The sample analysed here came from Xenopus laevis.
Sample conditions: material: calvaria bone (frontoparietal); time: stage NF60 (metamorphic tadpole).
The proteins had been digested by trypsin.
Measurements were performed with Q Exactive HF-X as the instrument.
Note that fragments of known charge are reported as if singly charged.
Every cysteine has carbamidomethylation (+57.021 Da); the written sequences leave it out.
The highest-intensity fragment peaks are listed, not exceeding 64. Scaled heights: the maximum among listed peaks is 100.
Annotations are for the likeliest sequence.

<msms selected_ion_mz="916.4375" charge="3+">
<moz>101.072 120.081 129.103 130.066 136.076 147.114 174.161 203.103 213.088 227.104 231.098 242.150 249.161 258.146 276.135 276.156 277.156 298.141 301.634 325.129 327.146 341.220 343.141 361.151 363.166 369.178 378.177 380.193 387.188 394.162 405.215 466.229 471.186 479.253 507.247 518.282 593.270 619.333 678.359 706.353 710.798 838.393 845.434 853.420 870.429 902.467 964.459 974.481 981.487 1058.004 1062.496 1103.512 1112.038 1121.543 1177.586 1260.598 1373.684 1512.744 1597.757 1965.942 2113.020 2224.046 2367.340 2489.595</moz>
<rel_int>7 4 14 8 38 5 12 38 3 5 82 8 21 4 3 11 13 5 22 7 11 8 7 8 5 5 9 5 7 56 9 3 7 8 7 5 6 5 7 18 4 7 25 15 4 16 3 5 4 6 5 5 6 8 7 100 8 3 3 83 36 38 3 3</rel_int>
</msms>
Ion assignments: y10 1260.60 | y17 1965.94 | b2 231.10 | b3 394.16 | imm(Y) 136.08 | y3++ 203.10 | y19-NH3 2224.05 | y18 2113.02 | int YI-CO 249.16 | y7 902.47 | y1-H2O 129.10 | int YI 277.16 | y2 276.16 | int YIQ 405.22 | a4 479.25 | y11 1373.68 | int IQ 242.15 | y3-H2O 387.19 | b4 507.25 | imm(Q) 101.07 | y20++ 1177.59 | int PEAASH 593.27 | y19-H2O++ 1112.04 | y4 518.28 | int PE 227.10 | y8 1062.50 | int PEAA 369.18 | y1 147.11 | int PEA 298.14 | y5 619.33 | y2-H2O 258.15 | y15++ 870.43 | imm(F) 120.08 | int QF 276.14 | b2-H2O 213.09
Proposed peptide: TEYIQFPEAASHLPTCPWTIEEK
Confidence: almost certain, 99%
Modifications: only the fixed ones; Monoisotopic mass: 2746.2949 Da; Error: -1.5 ppm; Matched intensity: 74%; Bond coverage: 15 of 22; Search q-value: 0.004; Residues whose order the peaks leave open: T1-E2, P7-E8, A9-H12, P14-T15, P17-W18